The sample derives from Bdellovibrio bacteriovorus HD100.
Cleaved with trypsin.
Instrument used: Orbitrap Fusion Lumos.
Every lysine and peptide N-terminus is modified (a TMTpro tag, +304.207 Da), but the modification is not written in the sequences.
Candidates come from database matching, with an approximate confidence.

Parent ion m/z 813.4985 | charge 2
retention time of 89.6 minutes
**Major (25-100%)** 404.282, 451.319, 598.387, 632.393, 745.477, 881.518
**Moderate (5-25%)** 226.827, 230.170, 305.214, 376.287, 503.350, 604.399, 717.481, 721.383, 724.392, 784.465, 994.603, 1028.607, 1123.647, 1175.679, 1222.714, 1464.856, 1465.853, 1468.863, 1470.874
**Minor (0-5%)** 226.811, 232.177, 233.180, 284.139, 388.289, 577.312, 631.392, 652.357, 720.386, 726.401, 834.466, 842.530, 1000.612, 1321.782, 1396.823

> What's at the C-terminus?
K, lysine.

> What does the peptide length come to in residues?
8 residues long.

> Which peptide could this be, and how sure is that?
VVELPWFK
Reliability: 0.99

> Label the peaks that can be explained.
451.319	y1
598.387	y2
784.465	y3
881.518	y4
994.603	y5
1123.647	y6
1222.714	y7
404.282	b1
503.350	b2
632.393	b3
745.477	b4
842.530	b5
1028.607	b6
1175.679	b7
376.287	a1
604.399	a3
717.481	a4
1000.612	a6
284.139	int PW
305.214	intact tag

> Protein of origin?
7-cyano-7-deazaguanine synthase (queC, Q6MKZ5), residues 64 to 71.

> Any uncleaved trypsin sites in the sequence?
No missed sites.